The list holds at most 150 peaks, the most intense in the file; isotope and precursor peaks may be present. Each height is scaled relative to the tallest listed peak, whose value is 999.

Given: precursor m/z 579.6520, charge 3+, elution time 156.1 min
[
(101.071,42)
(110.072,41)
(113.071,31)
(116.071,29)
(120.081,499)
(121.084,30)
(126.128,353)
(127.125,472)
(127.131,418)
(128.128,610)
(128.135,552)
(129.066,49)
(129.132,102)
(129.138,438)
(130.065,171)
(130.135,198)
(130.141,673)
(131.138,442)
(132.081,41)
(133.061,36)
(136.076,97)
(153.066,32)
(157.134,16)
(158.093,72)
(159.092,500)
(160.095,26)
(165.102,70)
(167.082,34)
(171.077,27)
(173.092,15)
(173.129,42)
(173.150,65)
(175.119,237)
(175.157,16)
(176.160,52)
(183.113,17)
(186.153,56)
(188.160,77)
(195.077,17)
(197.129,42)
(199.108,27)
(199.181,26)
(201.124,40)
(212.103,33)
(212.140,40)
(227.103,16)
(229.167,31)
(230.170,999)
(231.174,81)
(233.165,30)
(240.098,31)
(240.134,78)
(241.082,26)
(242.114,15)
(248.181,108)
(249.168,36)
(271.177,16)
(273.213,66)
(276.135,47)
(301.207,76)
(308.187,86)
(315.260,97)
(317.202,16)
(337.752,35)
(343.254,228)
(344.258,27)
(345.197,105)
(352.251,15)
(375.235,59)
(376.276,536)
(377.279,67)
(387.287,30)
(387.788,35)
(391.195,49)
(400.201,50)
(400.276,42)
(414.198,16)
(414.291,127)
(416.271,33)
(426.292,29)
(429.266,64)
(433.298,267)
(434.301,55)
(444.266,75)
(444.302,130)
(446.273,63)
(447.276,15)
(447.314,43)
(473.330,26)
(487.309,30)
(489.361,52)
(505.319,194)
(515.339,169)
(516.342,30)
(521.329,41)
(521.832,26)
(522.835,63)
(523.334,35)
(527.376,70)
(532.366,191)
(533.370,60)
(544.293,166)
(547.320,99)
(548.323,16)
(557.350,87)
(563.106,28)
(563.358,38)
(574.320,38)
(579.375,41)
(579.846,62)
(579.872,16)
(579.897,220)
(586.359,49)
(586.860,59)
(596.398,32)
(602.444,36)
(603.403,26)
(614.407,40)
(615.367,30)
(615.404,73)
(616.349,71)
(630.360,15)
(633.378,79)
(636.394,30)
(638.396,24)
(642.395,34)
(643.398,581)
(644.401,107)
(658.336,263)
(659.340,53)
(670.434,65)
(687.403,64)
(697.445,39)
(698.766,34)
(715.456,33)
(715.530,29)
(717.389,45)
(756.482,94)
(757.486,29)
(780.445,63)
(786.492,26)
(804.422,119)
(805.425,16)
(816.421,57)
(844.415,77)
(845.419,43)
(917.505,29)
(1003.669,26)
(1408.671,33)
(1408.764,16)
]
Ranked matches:
#1 (+229.16)-AQDNWIFQEK(+229.16) [almost certain, 99%]
Mods: a TMT 6/10/11-plex tag on the N-terminus and a TMT 6/10/11-plex tag on K10
Molecular formula: C74[13C]8H123N17[15N]2O22
Precursor error: +2.4 ppm
Intensity explained: 55%
Cleavages seen: 9 of 9
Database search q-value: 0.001
Interpreted peaks: Q immonium 101.07, F immonium 120.08, F immonium 13C 121.08, reporter ion 126.13, reporter ion 127.13, reporter ion 127.13, reporter ion 128.13, reporter ion 128.14, reporter ion 129.13, reporter ion 129.14, reporter ion 130.14, reporter ion 130.14, reporter ion 131.14, W immonium 159.09, W immonium 13C 160.10, intact tag 230.17, intact tag 13C 231.17, a1 273.21, b1 301.21, y3-H2O++ 308.19, y1 376.28, y1 13C 377.28, b2 429.27, y2-H2O 487.31, y2 505.32, b3 544.29, y3-H2O 615.37, y3-NH3 616.35, y3 633.38, b4 658.34, b4 13C 659.34, y4 780.45, a5 816.42, b5 844.42, b5 13C 845.42
Probable co-eluting peptide: (+229.16)-LTAQIISSM(+15.99)TASLR, charge 3, m/z 579.67; its peaks: y1 175.12, y3 375.24, b2 444.30, y4 446.27, b3 515.34, y5 547.32, b4 643.40, b5 756.48

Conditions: Species: Emiliania huxleyi. Cleavage enzyme: trypsin. Recorded with HCD fragmentation (instrument: Q Exactive HF).